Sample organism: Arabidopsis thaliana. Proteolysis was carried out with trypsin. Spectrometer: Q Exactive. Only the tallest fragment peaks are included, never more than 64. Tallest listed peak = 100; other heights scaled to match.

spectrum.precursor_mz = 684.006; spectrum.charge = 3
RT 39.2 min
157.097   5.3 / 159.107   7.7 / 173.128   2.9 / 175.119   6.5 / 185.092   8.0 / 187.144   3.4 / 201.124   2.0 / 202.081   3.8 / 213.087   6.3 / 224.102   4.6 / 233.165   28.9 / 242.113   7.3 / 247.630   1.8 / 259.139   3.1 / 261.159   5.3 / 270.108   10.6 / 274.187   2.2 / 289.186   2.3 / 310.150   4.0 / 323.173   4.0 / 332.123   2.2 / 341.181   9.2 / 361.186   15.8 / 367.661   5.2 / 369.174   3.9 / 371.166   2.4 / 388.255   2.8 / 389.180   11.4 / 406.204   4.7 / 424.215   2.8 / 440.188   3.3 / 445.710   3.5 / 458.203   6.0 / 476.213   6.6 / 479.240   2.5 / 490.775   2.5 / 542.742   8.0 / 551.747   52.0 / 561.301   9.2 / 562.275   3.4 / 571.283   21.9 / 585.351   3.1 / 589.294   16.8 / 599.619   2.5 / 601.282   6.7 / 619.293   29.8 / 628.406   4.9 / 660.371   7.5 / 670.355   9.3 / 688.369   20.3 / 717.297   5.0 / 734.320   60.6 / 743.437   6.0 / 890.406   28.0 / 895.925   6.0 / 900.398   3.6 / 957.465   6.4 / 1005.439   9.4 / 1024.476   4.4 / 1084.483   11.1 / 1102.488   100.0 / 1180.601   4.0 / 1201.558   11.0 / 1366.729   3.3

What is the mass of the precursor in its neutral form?
In daltons, 2048.996, from (m/z − 1.00728) × 3.

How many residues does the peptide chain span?
The peptide has 19 residues.

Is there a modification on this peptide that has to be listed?
Yes, the following: deamidation on N14.

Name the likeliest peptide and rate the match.
FLPSGFSIVPDGVN(+0.98)GSYHR
Probability correct: 0.99
Alternative assignments: none close

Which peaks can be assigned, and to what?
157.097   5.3 [int(GV)] / 159.107   7.7 [?] / 173.128   2.9 [int(SI-CO)] / 175.119   6.5 [y1] / 185.092   8.0 [int(PS)] / 187.144   3.4 [?] / 201.124   2.0 [int(SI)] / 202.081   3.8 [?] / 213.087   6.3 [int(PD)] / 224.102   4.6 [int(PSG-H2O)] / 233.165   28.9 [a2] / 242.113   7.3 [int(PSG)] / 247.630   1.8 [?] / 259.139   3.1 [?] / 261.159   5.3 [b2] / 270.108   10.6 [int(PDG)] / 274.187   2.2 [?] / 289.186   2.3 [?] / 310.150   4.0 [y5++] / 323.173   4.0 [?] / 332.123   2.2 [?] / 341.181   9.2 [?] / 361.186   15.8 [?] / 367.661   5.2 [y6++] / 369.174   3.9 [int(VPDG)] / 371.166   2.4 [?] / 388.255   2.8 [?] / 389.180   11.4 [int(PSGF)] / 406.204   4.7 [?] / 424.215   2.8 [?] / 440.188   3.3 [?] / 445.710   3.5 [y8++] / 458.203   6.0 [?] / 476.213   6.6 [int(PSGFS)] / 479.240   2.5 [?] / 490.775   2.5 [?] / 542.742   8.0 [y10-H2O++] / 551.747   52.0 [y10++] / 561.301   9.2 [?] / 562.275   3.4 [y4] / 571.283   21.9 [?] / 585.351   3.1 [?] / 589.294   16.8 [int(PSGFSI)] / 599.619   2.5 [?] / 601.282   6.7 [y11++] / 619.293   29.8 [y5] / 628.406   4.9 [?] / 660.371   7.5 [?] / 670.355   9.3 [?] / 688.369   20.3 [?] / 717.297   5.0 [y6-NH3] / 734.320   60.6 [y6] / 743.437   6.0 [?] / 890.406   28.0 [y8] / 895.925   6.0 [?] / 900.398   3.6 [?] / 957.465   6.4 [?] / 1005.439   9.4 [y9] / 1024.476   4.4 [?] / 1084.483   11.1 [y10-H2O] / 1102.488   100.0 [y10] / 1180.601   4.0 [?] / 1201.558   11.0 [y11] / 1366.729   3.3 [?]

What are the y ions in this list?
y1, y4, y5, y6, y8, y9, y10 and y11.

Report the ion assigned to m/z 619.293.
m/z 619.293 is due to y5, that is, the last 5 residues (GSYHR), charge 1+.

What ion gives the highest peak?
m/z 1102.488 is y10: the last 10 residues (PDGVNGSYHR), charge 1+.

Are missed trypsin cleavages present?
None were missed.